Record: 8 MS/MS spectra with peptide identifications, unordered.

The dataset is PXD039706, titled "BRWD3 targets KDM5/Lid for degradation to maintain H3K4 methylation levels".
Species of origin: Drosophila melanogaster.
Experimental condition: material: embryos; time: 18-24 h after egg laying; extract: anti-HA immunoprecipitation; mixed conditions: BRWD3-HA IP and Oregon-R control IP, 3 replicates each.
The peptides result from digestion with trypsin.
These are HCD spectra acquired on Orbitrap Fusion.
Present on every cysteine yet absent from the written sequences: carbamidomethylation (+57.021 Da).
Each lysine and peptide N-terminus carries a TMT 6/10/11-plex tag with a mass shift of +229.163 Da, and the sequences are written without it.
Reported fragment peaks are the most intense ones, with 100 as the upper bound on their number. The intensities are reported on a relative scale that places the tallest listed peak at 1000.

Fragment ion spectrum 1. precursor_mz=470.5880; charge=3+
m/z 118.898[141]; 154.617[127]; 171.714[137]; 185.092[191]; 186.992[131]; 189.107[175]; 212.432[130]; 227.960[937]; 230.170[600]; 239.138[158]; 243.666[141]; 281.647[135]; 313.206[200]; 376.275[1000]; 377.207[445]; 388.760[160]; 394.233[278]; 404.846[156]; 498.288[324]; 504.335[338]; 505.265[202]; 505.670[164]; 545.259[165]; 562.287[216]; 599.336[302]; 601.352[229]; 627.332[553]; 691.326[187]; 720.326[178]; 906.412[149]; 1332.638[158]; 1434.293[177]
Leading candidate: M(ox)QGETNQK - almost certain, 99%
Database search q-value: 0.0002
Labelled peaks:
y1	376.275
intact tag	230.170
b4-CH4SO	627.332
b1	377.207
y2	504.335
b3-CH4SO	498.288
y3-NH3	601.352
b3	562.287
b2	505.265
b4	691.326
b3-NH3	545.259
b6	906.412

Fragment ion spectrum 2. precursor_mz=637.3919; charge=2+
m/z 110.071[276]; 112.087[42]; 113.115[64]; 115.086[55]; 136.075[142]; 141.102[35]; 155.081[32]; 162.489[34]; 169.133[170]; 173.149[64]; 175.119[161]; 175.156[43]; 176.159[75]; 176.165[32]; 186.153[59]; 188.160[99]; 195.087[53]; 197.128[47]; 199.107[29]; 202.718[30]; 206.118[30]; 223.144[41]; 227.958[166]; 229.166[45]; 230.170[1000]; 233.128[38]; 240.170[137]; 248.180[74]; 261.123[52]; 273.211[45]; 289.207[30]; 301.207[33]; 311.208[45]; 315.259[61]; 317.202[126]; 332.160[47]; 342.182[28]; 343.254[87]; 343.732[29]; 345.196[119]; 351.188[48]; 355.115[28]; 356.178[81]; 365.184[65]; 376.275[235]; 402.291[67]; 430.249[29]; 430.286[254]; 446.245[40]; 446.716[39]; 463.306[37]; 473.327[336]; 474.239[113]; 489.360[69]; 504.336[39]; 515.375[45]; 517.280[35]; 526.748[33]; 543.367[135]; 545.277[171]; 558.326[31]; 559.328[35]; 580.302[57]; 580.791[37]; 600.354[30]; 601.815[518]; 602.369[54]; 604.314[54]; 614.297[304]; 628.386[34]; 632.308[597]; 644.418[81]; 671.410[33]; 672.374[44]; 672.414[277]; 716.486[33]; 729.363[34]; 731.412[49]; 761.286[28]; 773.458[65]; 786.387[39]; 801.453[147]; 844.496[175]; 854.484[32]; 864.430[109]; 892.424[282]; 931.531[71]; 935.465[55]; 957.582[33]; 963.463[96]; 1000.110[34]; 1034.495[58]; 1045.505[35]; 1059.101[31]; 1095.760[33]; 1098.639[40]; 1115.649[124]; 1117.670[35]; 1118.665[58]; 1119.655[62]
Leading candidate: SLLEEPK - almost certain, 99%
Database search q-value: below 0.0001
Labelled peaks:
intact tag	230.170
y2	473.327
b4	672.414
b2	430.286
y1	376.275
y5	844.496
b5	801.453
b3	543.367
b1	317.202
a4	644.418
a2	402.291
a5	773.458
y3	602.369
y4	731.412
a3	515.375
precursor-H2O++	628.386
y6	957.582
a1	289.207

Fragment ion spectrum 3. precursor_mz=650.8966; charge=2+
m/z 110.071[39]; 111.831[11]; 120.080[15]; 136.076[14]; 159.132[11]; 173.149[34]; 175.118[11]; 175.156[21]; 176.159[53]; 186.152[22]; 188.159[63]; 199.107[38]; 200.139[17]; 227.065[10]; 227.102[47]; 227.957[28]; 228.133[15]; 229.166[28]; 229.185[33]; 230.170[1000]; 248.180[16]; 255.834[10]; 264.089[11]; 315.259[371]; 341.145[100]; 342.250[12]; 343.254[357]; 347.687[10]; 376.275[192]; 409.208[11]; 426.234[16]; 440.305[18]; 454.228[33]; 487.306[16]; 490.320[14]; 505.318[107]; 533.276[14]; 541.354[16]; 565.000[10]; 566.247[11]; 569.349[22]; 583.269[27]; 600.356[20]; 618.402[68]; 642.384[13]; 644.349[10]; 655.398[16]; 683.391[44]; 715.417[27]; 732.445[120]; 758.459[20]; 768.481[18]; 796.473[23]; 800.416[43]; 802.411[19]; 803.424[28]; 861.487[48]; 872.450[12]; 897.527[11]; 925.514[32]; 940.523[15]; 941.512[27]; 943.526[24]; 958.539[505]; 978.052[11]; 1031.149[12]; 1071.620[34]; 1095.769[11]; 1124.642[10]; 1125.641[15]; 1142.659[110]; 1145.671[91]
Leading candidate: LPENLEK - almost certain, 99%
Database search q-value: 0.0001
Labelled peaks:
intact tag	230.170
y6	958.539
a1	315.259
b1	343.254
y1	376.275
y4	732.445
y2	505.318
internal-PEN	341.145
y3	618.402
y5	861.487
internal-PE	227.102
b4	683.391
internal-PE-CO	199.107
internal-PENL	454.228
b6	925.514
internal-PENLE	583.269
y6-NH3	941.512
y4-NH3	715.417
b5	796.473
b3	569.349
a5	768.481
b2	440.305
internal-NL-CO	200.139
a3	541.354
y2-H2O	487.306
a4	655.398
internal-NL	228.133
y6-H2O	940.523
precursor-NH3++	642.384
a6	897.527

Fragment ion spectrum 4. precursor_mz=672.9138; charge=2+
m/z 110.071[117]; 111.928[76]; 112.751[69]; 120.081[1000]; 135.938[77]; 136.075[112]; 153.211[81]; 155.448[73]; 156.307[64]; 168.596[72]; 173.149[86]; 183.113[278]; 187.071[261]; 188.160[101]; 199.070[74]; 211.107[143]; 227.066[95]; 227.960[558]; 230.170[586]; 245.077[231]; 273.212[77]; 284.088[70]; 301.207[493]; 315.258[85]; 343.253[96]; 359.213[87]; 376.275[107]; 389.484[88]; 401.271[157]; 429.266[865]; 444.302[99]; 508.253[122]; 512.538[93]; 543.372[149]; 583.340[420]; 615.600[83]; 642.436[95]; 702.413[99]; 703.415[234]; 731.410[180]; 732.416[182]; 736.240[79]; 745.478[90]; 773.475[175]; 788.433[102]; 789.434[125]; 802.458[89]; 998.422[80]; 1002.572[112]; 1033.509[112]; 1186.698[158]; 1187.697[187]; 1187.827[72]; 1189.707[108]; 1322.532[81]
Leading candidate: LTVVMLLGGGR - highly likely, 90%
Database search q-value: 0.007
Labelled peaks:
intact tag	230.170
b5	773.475
b3	543.372
y10	1002.572
b2	444.302
b1	343.253
b4	642.436
a5	745.478
y8	802.458
a1	315.258

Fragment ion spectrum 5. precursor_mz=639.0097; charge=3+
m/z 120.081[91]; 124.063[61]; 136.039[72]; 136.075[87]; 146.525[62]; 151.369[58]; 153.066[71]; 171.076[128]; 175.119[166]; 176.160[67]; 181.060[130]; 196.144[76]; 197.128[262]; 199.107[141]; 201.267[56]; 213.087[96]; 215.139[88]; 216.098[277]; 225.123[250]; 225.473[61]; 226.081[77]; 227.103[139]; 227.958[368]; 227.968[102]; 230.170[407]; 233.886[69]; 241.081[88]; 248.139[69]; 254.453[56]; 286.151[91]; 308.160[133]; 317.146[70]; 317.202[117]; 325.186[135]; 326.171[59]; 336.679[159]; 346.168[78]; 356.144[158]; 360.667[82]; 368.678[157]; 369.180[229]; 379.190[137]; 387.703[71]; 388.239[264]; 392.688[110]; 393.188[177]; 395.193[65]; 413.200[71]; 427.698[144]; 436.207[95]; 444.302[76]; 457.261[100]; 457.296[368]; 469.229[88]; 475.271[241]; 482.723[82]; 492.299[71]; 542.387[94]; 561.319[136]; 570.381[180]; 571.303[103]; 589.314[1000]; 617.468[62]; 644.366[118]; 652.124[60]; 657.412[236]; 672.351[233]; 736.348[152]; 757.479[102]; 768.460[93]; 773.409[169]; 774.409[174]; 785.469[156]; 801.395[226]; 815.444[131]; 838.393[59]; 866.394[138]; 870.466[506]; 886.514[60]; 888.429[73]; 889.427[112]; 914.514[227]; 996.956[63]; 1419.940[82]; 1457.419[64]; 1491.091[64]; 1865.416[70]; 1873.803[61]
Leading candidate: LNLSQEMPEELVQR - almost certain, 99%
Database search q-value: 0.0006
Labelled peaks:
y7	870.466
intact tag	230.170
b2	457.296
b4	657.412
b6	914.514
b3	570.381
y6	773.409
y1	175.119
b5	785.469
y5	644.366
a5	757.479
a3	542.387
y2-NH3	286.151
a6	886.514

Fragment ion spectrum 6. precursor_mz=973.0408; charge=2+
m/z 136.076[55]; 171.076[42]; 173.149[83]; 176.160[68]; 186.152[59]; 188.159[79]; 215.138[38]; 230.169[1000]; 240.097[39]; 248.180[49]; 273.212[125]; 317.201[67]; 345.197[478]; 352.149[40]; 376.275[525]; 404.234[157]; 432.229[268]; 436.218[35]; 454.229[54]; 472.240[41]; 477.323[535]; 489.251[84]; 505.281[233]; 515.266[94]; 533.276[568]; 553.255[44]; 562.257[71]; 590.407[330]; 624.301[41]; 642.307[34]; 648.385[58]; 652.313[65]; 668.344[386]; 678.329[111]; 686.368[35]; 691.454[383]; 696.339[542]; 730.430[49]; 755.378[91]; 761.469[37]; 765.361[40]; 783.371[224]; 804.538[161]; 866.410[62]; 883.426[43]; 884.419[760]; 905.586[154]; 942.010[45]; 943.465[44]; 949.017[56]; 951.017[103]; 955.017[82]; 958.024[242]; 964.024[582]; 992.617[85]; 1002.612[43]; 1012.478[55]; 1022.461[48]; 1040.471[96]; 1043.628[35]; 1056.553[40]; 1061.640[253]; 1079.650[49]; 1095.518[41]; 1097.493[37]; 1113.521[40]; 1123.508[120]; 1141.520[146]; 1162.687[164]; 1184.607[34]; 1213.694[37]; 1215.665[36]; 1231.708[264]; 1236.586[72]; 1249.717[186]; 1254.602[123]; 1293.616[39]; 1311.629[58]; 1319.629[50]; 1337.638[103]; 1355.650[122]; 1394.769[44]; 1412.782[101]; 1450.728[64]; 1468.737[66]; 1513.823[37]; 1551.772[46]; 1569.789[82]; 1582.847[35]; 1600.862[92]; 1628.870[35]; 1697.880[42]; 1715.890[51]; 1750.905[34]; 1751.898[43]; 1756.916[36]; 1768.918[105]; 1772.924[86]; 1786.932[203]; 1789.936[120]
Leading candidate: SPNSAQELQISGQK - almost certain, 99%
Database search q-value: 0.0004
Labelled peaks:
intact tag	230.169
precursor-H2O++	964.024
y1	376.275
b13	1569.789
b1	317.201
y4	648.385
b7	943.465
y7	1002.612
b8	1056.553
y5	761.469
y12-H2O	1513.823
y13	1628.870
b5	686.368
b9	1184.607

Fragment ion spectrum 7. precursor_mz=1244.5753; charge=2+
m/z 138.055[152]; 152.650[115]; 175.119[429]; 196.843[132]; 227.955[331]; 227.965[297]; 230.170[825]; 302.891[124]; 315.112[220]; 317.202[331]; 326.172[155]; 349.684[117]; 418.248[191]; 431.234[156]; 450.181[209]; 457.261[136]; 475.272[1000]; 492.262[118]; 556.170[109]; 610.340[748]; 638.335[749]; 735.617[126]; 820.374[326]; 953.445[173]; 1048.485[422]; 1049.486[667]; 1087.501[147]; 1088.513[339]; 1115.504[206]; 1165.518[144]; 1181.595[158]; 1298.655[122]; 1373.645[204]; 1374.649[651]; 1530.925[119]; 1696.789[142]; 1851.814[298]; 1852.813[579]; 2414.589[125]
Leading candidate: STGYPCGYPIDVECTQGQAR - highly likely, 90%
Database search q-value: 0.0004
Labelled peaks:
b3	475.272
intact tag	230.170
b4	638.335
a4	610.340
y1	175.119
y9	1048.485
b1	317.202
y7	820.374
internal-PCG	315.112
b8	1115.504
y12	1373.645
b2	418.248
y4	431.234
internal-PID	326.172
b3-H2O	457.261

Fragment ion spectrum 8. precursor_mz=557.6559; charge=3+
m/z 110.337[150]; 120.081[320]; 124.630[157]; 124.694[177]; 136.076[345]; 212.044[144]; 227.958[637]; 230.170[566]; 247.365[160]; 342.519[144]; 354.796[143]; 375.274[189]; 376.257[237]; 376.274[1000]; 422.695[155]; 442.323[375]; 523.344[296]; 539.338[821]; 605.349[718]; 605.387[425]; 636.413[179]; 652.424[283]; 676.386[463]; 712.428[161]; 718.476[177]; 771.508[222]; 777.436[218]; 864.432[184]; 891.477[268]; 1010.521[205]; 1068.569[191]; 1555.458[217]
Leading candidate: FLDATNQLYK - almost certain, 99%
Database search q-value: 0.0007
Labelled peaks:
y1	376.274
y2	539.338
b3	605.349
intact tag	230.170
b4	676.386
Y immonium	136.076
F immonium	120.081
y3	652.424
b6	891.477
b5	777.436